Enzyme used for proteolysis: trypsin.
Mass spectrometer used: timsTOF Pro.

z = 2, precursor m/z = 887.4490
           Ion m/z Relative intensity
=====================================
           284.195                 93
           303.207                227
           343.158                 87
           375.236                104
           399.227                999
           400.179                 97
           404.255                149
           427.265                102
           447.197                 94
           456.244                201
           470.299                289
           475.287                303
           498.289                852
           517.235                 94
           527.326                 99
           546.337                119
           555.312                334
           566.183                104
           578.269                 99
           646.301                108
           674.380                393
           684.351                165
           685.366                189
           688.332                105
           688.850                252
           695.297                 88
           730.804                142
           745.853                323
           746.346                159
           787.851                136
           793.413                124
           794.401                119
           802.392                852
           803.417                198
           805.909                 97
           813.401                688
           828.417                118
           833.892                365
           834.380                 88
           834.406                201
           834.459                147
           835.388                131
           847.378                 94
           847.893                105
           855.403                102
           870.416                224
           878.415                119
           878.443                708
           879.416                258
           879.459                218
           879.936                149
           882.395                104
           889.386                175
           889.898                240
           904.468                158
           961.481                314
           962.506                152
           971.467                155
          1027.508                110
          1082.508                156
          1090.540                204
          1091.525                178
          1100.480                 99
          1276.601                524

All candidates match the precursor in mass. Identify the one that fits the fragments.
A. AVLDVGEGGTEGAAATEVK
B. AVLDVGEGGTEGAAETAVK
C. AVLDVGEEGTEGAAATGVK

Chosen: C (AVLDVGEEGTEGAAATGVK).

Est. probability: 99%
Peak annotations: b4 = 399.227, b5 = 498.289, y17^2 = 802.392, p-H2O^2 = 878.443, b8 = 813.401, y14 = 1276.601, y8 = 674.380, b6 = 555.312, y16^2 = 745.853, y11 = 961.481, y5 = 475.287, a5 = 470.299, y3 = 303.207, b9 = 870.416, y12 = 1090.540, y9 = 803.417, b7 = 684.351, y10 = 904.468, b11-H2O = 1082.508, b10 = 971.467, y4 = 404.255, y15^2 = 688.332, b3 = 284.195